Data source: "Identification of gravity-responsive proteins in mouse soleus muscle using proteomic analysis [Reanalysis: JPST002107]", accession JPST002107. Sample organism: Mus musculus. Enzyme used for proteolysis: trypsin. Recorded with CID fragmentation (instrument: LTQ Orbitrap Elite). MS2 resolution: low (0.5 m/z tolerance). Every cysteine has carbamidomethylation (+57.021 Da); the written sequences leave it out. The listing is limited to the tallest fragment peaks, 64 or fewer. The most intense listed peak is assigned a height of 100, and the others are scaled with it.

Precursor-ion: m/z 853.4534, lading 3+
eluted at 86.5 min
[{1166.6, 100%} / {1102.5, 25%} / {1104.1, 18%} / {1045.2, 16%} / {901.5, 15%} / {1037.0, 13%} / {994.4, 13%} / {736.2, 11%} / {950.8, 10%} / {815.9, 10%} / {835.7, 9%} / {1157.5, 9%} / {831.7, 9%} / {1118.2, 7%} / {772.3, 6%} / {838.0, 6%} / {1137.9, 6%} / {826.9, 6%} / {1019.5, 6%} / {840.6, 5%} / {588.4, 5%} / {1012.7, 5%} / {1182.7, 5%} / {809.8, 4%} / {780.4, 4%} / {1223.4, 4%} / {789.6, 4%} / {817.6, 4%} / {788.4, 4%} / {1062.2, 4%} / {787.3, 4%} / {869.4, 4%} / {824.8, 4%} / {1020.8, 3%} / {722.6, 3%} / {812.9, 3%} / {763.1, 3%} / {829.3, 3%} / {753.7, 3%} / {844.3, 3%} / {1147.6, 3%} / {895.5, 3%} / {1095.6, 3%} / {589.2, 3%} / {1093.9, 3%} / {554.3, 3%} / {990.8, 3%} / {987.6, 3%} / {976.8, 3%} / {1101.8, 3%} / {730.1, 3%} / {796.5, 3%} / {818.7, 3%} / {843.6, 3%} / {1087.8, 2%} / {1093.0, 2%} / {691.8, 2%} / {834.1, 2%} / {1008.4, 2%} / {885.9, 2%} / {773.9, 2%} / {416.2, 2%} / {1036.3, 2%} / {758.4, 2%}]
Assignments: no assignments
Best hit: unknown
Measured neutral mass: 2557.338 Da